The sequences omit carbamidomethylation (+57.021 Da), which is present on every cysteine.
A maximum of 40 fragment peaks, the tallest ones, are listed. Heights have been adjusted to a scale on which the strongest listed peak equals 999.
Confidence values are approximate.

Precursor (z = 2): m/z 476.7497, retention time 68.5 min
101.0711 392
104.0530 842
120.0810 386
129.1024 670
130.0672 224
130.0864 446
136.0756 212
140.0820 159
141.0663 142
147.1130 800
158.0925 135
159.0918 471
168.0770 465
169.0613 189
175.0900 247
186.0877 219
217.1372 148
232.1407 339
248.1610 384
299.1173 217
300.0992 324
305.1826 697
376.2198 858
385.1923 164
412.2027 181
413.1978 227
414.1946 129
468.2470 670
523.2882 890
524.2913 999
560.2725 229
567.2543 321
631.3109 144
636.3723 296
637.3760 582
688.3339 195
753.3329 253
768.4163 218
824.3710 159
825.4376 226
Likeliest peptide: QGMLFAGTK
Reliability: very high, 99%
Mods: none
Theoretical neutral mass: 951.4848 Da
Error: +0.1 ppm
Bonds covered: 7 of 8
Specificity: one end was not made by the enzyme
Residues whose order the peaks leave open: Q1-G2
Fragment assignments:
| m/z | ion |
|---|---|
| 101.0711 | a1 |
| 104.0530 | immonium M |
| 120.0810 | immonium F |
| 129.1024 | y1-H2O |
| 130.0864 | y1-NH3 |
| 147.1130 | y1 |
| 158.0925 | a2 |
| 168.0770 | b2-H2O |
| 169.0613 | b2-NH3 |
| 186.0877 | b2 |
| 248.1610 | y2 |
| 299.1173 | b3-H2O |
| 300.0992 | b3-NH3 |
| 305.1826 | y3 |
| 376.2198 | y4 |
| 412.2027 | b4-H2O |
| 523.2882 | y5 |
| 636.3723 | y6 |

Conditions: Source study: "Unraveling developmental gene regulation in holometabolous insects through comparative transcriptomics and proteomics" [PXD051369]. Taxonomy: Bombyx mori. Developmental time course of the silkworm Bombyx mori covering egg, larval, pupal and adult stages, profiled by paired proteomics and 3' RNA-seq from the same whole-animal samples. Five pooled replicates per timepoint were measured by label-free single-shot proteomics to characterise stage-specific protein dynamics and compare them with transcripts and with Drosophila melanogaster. Recorded for this sample: material: whole animal; time: egg, freshly laid (white); stage: egg. Protease: trypsin. The spectra come from Orbitrap Exploris 480, and fragmentation was by HCD.